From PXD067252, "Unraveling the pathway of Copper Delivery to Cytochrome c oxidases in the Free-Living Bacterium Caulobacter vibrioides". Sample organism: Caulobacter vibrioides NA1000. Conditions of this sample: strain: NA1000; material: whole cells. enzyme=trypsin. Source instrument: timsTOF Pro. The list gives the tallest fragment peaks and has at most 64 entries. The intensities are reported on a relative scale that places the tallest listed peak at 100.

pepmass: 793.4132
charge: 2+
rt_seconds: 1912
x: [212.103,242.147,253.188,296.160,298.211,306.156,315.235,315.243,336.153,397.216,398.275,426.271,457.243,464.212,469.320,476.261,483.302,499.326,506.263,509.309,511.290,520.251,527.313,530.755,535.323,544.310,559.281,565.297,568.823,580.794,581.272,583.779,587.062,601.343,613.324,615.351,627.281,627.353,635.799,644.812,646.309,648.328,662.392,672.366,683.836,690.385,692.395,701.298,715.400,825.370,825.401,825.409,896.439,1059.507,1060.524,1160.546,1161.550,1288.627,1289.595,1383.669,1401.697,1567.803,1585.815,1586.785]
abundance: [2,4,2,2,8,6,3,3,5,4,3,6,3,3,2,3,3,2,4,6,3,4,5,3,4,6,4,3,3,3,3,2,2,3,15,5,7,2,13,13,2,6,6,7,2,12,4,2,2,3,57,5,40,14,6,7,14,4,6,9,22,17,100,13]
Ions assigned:
m/z 306.16: y2
m/z 476.26: y4
m/z 613.32: y5
m/z 825.40: y7
m/z 896.44: y8
m/z 1059.51: y9
m/z 1160.55: y10
m/z 1288.63: y11
m/z 644.81: y11++
m/z 1401.70: y12
m/z 298.21: b3
m/z 426.27: b4
m/z 527.31: b5
m/z 690.39: b6
m/z 635.80: y11-H2O++
m/z 1383.67: y12-H2O
m/z 509.31: b5-H2O
m/z 672.37: b6-H2O
m/z 398.28: a4
m/z 499.33: a5
m/z 1585.82: prec
m/z 336.15: int(TYA)
m/z 464.21: int(QTYA)
m/z 506.26: int(LQTY)
m/z 520.25: int(PDHAV)
Rank 1: ALLQTYAPDHAVMR
Probability: 99%
Not ruled out: n/a
Modified residues: none | Monoisotopic mass: 1584.8082 Da | Share of listed intensity explained: 69% | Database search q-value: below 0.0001 | Protein: Replication restart protein PriA (priA, A0A0H3C3D4) | Position in protein: 587-600 | Species: Caulobacter vibrioides | Neutral mass: 1584.812 Da | Order not shown by the fragments: A1-L2, P8-D9, A11-V12, M13-R14